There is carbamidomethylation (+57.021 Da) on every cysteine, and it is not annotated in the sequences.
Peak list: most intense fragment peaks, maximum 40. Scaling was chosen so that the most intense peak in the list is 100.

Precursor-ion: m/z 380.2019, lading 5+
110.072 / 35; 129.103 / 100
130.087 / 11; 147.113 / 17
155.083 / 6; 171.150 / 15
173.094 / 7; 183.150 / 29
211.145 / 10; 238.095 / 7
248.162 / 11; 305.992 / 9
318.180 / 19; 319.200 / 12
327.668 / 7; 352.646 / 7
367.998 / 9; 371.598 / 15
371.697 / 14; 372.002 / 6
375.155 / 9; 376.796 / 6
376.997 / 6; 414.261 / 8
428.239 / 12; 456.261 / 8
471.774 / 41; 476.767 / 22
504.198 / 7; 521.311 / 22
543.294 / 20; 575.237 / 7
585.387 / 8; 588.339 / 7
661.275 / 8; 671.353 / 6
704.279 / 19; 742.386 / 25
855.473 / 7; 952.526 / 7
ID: (+43.01)-GHHEAEIKPLAQSHATK
Confidence: 0.99
Lower-ranked matches: none
PTMs: carbamylation on the N-terminus; Elemental formula: C81H129N27O26; Precursor error: +6.8 ppm; Source protein: Myoglobin (MB, P02144); Protein's organism: Homo sapiens; Measured neutral mass: 1895.973 Da; Residues the ladder does not order: G1-H2, I7-K8
Annotation: 110.07 (immonium H), 129.10 (y1-H2O), 130.09 (y1-NH3), 147.11 (y1), 155.08 (internal-AT-H2O), 173.09 (internal-AT), 183.15 (internal-PL-CO), 211.15 (internal-PL), 238.10 (b2), 248.16 (y2), 318.18 (y9^3), 319.20 (y3), 327.67 (y6-NH3^2), 352.65 (b6^2), 371.70 (y7^2), 375.16 (b3), 376.80 (parent-NH3^5), 377.00 (parent-NH3^5 M+1), 428.24 (y8^2), 456.26 (y4), 476.77 (y9^2), 504.20 (b4), 543.29 (y5), 575.24 (b5), 671.35 (y6), 704.28 (b6), 742.39 (y7), 855.47 (y8), 952.53 (y9)

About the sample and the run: The sample was sourced from Homo sapiens. Cleavage enzyme: trypsin. The method of fragmentation was HCD.